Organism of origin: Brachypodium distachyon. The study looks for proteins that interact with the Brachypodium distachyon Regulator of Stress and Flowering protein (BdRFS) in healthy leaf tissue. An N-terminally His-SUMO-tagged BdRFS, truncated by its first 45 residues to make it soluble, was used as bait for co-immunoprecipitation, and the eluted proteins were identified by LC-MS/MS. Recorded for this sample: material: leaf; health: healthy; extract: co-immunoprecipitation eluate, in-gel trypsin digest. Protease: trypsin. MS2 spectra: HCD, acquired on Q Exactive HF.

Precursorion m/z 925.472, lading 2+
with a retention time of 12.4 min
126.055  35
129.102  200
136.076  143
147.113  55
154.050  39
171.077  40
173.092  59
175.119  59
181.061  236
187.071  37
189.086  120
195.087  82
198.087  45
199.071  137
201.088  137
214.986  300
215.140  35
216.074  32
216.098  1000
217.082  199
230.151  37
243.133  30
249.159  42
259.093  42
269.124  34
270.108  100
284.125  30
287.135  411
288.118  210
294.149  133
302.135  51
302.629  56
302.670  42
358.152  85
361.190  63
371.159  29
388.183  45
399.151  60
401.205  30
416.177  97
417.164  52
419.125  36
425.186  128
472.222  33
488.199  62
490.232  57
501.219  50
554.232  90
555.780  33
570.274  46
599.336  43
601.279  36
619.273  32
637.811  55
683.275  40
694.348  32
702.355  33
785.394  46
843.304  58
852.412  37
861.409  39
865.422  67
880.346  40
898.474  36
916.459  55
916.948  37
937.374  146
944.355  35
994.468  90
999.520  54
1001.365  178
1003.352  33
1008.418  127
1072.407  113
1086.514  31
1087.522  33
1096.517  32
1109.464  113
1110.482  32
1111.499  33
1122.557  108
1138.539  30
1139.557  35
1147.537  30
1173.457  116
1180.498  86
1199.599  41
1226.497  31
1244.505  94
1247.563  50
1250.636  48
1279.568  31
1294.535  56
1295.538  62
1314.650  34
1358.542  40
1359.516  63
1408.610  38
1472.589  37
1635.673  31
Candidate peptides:
  ELEEVKKEYPD(-h2o)AYVR: 35%
Observed mass: 1848.929 Da
Marked peaks: 136.076 = Imm-Y | 175.119 = y1 | 215.140 = a2 | 243.133 = b2 | 501.219 = b4 | 702.355 = y6 | 865.422 = y7 | 916.459 = p-H2O^2 | 916.948 = p-NH3^2 | 994.468 = y8 | 1122.557 = y9